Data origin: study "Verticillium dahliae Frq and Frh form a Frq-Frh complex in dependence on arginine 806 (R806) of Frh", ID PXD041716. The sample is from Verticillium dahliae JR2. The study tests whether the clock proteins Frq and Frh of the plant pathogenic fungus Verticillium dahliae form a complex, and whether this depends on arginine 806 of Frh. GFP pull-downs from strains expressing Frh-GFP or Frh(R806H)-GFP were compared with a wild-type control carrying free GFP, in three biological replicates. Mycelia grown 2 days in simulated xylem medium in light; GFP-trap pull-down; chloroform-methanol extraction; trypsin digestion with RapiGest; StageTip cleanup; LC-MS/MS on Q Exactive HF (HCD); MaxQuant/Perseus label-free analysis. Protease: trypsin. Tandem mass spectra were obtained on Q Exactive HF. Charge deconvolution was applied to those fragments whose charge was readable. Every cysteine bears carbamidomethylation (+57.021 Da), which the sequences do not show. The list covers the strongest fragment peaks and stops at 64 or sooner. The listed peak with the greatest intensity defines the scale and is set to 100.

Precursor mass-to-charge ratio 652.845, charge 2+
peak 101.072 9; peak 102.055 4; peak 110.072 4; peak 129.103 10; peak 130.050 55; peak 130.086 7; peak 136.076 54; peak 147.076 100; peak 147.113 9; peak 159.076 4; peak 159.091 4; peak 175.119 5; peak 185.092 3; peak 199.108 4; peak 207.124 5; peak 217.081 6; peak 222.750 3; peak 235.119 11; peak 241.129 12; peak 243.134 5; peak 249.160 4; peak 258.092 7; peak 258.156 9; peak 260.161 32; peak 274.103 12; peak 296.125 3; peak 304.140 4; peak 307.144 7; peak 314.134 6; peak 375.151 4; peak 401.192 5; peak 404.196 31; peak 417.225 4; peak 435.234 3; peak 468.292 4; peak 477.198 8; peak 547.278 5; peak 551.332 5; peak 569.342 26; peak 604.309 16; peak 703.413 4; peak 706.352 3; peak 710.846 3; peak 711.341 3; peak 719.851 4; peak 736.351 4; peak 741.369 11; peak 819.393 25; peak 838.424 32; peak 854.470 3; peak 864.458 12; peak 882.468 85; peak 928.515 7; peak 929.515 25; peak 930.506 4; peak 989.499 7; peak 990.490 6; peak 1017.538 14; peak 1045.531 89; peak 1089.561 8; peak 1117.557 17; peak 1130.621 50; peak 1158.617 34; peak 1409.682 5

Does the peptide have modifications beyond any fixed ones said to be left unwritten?
None.

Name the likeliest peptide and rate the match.
TRPLTPSEYIQ [confident, 99%]

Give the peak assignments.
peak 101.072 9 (immonium Q); peak 102.055 4 (immonium E); peak 110.072 4 (unassigned); peak 129.103 10 (unassigned); peak 130.050 55 (y(1)-17); peak 130.086 7 (unassigned); peak 136.076 54 (immonium Y); peak 147.076 100 (y(1)); peak 147.113 9 (unassigned); peak 159.076 4 (unassigned); peak 159.091 4 (unassigned); peak 175.119 5 (unassigned); peak 185.092 3 (PS internal); peak 199.108 4 (TP internal); peak 207.124 5 (unassigned); peak 217.081 6 (SE internal); peak 222.750 3 (unassigned); peak 235.119 11 (unassigned); peak 241.129 12 (b(2)-17); peak 243.134 5 (y(2)-17); peak 249.160 4 (unassigned); peak 258.092 7 (unassigned); peak 258.156 9 (b(2)); peak 260.161 32 (y(2)); peak 274.103 12 (unassigned); peak 296.125 3 (PSE-18 internal); peak 304.140 4 (unassigned); peak 307.144 7 (unassigned); peak 314.134 6 (PSE internal); peak 375.151 4 (unassigned); peak 401.192 5 (unassigned); peak 404.196 31 (unassigned); peak 417.225 4 (unassigned); peak 435.234 3 (unassigned); peak 468.292 4 (b(4)); peak 477.198 8 (PSEY internal); peak 547.278 5 (unassigned); peak 551.332 5 (b(5)-18); peak 569.342 26 (b(5)); peak 604.309 16 (unassigned); peak 703.413 4 (unassigned); peak 706.352 3 (unassigned); peak 710.846 3 (unassigned); peak 711.341 3 (unassigned); peak 719.851 4 (unassigned); peak 736.351 4 (y(6)); peak 741.369 11 (unassigned); peak 819.393 25 (y(7)-18); peak 838.424 32 (unassigned); peak 854.470 3 (a(8)); peak 864.458 12 (b(8)-18); peak 882.468 85 (b(8)); peak 928.515 7 (unassigned); peak 929.515 25 (unassigned); peak 930.506 4 (unassigned); peak 989.499 7 (unassigned); peak 990.490 6 (unassigned); peak 1017.538 14 (a(9)); peak 1045.531 89 (b(9)); peak 1089.561 8 (unassigned); peak 1117.557 17 (unassigned); peak 1130.621 50 (a(10)); peak 1158.617 34 (b(10)); peak 1409.682 5 (unassigned)

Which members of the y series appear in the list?
y1, y2 and y6.

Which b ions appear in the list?
b2, b4, b5, b8, b9 and b10.